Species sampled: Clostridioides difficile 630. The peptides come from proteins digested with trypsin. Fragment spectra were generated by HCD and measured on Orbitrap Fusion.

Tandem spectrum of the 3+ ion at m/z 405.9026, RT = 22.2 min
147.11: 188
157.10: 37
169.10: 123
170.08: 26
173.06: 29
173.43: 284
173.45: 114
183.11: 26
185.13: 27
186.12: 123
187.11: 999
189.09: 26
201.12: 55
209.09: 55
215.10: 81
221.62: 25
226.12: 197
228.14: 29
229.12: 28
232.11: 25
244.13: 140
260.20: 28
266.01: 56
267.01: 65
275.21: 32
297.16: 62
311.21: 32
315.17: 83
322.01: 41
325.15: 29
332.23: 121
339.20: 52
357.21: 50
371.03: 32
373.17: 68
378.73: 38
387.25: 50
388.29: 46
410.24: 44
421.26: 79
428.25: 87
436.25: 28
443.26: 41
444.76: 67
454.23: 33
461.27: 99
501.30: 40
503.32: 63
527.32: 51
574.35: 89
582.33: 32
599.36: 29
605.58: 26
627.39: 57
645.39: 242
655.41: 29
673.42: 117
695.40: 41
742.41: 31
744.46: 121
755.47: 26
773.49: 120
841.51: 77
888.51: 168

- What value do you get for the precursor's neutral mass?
  In daltons, 1214.686, from (m/z − 1.00728) × 3.

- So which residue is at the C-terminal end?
  Lysine, written K.

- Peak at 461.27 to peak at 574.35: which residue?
  Measured gap 113.08 versus residue mass 113.08: a match to leucine or isoleucine (L/I).

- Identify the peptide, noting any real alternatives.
  DVIDKALEGKK
Est. probability: 99%

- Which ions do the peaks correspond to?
  * 147.11 = y1
* 185.13 = int. AL
* 186.12 = int. GK
* 187.11 = a2
* 201.12 = int. ID-CO
* 215.10 = b2
* 229.12 = int. ID
* 244.13 = int. DK
* 275.21 = y2
* 315.17 = int. DKA
* 332.23 = y3
* 357.21 = int. IDK
* 378.73 = y7-NH3²⁺
* 387.25 = y7²⁺
* 428.25 = int. IDKA
* 436.25 = y8-NH3²⁺
* 443.26 = y4-H2O
* 444.76 = y8²⁺
* 461.27 = y4
* 501.30 = y9²⁺
* 574.35 = y5
* 627.39 = y6-H2O
* 645.39 = y6
* 755.47 = y7-H2O
* 773.49 = y7
* 888.51 = y8
Probable second peptide in the scan: VGDTPAGIDKLK (3+), giving b2 157.10, y2 260.20, b4 373.17, y3 388.29, y4 503.32, y6 673.42, y7 744.46, y8 841.51